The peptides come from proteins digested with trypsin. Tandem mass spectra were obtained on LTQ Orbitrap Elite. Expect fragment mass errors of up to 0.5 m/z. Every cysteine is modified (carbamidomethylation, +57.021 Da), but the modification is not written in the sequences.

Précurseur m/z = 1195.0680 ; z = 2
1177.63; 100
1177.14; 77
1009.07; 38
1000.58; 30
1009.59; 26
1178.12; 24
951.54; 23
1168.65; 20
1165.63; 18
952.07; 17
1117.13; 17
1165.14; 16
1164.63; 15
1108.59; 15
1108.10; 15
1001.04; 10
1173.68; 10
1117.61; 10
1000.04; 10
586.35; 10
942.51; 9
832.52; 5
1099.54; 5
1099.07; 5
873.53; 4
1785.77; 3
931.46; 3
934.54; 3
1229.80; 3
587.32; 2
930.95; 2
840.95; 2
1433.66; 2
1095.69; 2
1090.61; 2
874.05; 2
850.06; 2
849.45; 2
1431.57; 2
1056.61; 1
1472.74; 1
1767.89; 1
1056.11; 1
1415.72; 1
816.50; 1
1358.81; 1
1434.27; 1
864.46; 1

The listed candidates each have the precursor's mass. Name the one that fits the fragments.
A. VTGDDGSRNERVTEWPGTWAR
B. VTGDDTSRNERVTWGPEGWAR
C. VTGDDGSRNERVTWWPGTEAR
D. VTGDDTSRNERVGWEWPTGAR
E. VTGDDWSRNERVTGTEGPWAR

VTGDDWSRNERVTGTEGPWAR, labeled E.

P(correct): 99%
Fragment annotation:
y(5)	586.35
y(5) M+1	587.32
y(7)	816.50
y(8)	873.53
y(16)-H2O^2	942.51
y(16)^2	951.54
y(17)-H2O^2	1000.04
y(17)^2	1009.07
b(20)-H2O^2	1099.07
b(20)^2	1108.10
y(11)	1229.80
b(12)	1415.72
b(16)-H2O	1785.77